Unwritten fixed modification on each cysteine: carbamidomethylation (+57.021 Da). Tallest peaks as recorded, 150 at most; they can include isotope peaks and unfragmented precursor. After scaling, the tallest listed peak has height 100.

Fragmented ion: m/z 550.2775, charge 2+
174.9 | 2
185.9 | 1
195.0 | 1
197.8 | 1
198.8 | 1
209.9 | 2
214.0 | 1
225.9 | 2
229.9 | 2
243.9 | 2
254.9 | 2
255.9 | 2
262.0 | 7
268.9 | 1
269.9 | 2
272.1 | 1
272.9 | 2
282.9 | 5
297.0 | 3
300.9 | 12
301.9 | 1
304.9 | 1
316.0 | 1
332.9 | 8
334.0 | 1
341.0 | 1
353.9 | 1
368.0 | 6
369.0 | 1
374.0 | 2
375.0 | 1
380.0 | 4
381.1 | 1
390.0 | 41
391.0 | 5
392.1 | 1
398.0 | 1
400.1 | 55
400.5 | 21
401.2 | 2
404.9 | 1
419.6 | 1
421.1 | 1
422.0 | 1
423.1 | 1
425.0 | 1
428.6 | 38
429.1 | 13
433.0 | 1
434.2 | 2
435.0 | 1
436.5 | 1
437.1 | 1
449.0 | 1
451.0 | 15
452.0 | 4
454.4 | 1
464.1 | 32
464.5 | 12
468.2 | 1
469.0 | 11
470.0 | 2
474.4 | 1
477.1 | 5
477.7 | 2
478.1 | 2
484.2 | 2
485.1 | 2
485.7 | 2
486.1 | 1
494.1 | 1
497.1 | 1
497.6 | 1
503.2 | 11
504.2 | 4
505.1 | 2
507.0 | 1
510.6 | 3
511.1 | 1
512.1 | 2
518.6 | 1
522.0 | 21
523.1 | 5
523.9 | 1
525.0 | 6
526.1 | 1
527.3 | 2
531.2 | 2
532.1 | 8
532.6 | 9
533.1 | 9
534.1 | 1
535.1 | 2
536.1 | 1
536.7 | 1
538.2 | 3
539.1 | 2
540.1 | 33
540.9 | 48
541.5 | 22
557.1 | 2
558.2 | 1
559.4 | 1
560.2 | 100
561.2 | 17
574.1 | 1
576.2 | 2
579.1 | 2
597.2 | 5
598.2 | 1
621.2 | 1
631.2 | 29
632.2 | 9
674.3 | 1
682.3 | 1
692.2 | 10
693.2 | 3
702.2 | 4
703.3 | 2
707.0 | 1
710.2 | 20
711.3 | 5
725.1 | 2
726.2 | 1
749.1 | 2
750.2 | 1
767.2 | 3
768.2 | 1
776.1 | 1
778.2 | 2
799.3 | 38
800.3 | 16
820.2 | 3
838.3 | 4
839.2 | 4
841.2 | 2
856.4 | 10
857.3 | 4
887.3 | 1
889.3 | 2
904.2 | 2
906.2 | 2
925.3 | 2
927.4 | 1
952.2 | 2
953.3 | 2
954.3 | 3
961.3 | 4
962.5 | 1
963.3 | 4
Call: GDAGPAAGIGASR (0.99)
PTMs: none
Theoretical neutral mass: 1098.5418 Da
Precursor mass error: -1.2 ppm
Share of listed intensity explained: 70%
Fragment annotation: 262.0 y2 | 272.9 a4 | 282.9 b4-H2O | 300.9 b4 | 380.0 b5-H2O | 381.1 b5-H2O isotope | 390.0 y4 | 391.0 y4 isotope | 400.1 y9^2+ | 428.6 y10^2+ | 451.0 b6-H2O | 452.0 b6-H2O isotope | 464.1 y11^2+ | 469.0 b6 | 470.0 b6 isotope | 485.1 y5-H2O | 503.2 y5 | 504.2 y5 isotope | 512.1 a7 | 522.0 b7-H2O or y12^2+ | 540.1 b7 | 540.9 p-H2O^2+ | 560.2 y6 | 561.2 y6 isotope | 579.1 b8-H2O | 597.2 b8 | 598.2 b8 isotope | 631.2 y7 | 632.2 y7 isotope | 692.2 b9-H2O | 693.2 b9-H2O isotope | 702.2 y8 | 703.3 y8 isotope | 710.2 b9 | 711.3 b9 isotope | 749.1 b10-H2O | 750.2 b10-H2O isotope | 767.2 b10 | 768.2 b10 isotope | 799.3 y9 | 800.3 y9 isotope | 820.2 b11-H2O | 856.4 y10 | 857.3 y10 isotope | 925.3 b12

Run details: The sample was prepared from Rhizobium cf. leguminosarum. Recorded for this sample: material: whole cell lysate; treatment: sulfoquinovose. Digestion protease: trypsin. How were the spectra acquired? On LTQ Orbitrap Elite, using CID. MS2 resolution: low (0.5 m/z tolerance).